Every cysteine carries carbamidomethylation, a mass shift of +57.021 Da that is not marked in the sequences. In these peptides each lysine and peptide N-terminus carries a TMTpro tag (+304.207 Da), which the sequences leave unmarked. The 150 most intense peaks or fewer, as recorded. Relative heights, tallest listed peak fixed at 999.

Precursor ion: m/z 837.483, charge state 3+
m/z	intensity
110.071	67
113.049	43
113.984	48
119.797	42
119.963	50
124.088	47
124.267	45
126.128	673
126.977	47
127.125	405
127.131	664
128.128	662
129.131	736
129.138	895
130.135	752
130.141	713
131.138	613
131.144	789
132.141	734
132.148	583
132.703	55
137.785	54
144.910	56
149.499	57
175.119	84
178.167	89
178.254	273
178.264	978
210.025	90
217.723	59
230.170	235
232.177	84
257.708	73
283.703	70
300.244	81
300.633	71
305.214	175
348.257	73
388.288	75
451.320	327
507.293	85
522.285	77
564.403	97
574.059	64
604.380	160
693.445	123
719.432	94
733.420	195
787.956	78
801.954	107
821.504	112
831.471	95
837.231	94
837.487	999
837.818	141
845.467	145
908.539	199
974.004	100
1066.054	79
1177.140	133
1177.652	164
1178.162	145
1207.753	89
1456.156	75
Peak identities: y1 at 451.320 | y2 at 564.403 | y3 at 693.445 | y4 at 821.504 | y5 at 908.539 | b5 at 1207.753 | b5²⁺ at 604.380 | b7²⁺ at 733.420 | b8²⁺ at 801.954 | b9²⁺ at 845.467 | precursor-H2O³⁺ at 831.471 | imm. H at 110.071 | cleaved tag at 305.214 | reporter at 126.128 | reporter at 127.125 | reporter at 127.131 | reporter at 128.128 | reporter at 129.131 | reporter at 129.138 | reporter at 130.135 | reporter at 130.141 | reporter at 131.138 | reporter at 131.144 | reporter at 132.141 | reporter at 132.148
Top hit: LKELDEEHSQELK [firm, 99%]
Theoretical neutral mass: 2509.4210 Da
Matched intensity: 66%
Backbone bonds with an ion: 7 of 12
Protein match: STE20-like serine/threonine-protein kinase (Slk, O54988)
Location: 1162-1174

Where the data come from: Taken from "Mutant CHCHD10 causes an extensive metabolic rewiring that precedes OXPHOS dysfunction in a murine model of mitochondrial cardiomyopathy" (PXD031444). The sample was taken from Mus musculus. Sample conditions: material: heart. Digestion of the proteins employed trypsin. The instrument was Orbitrap Fusion Lumos, and the fragmentation method was HCD.